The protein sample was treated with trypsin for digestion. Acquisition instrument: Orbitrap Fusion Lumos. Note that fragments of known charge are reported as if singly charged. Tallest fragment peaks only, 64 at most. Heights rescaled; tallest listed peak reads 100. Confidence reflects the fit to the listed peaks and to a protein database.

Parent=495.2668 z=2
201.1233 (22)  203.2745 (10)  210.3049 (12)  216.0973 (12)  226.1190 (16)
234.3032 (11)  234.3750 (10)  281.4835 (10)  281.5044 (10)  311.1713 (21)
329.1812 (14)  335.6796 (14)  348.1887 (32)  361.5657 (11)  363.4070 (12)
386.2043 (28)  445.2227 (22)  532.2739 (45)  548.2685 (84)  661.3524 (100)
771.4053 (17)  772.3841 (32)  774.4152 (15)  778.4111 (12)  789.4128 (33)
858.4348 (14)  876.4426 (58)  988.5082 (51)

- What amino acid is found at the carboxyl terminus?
  That is lysine (K).

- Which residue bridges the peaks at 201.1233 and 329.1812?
  They sit 128.0579 apart, and that matches glutamine (Q) (residue mass 128.0586).

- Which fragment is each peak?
  201.1233  b2
216.0973  int SQ
311.1713  b3-H2O
329.1812  b3
348.1887  y3
386.2043  y7-H2O²⁺
548.2685  y5
661.3524  y6
771.4053  y7-H2O
772.3841  y7-NH3
789.4128  y7
858.4348  y8-H2O
876.4426  y8

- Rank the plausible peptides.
  #1 LSQIAESNK (99%)

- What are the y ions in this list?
  y3, y5, y6, y7 and y8.

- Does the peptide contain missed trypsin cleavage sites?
  Zero missed sites.

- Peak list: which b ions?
  b2 and b3.

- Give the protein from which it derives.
  Nucleoporin NUP82 (NUP82, P40368), residues 609 to 617.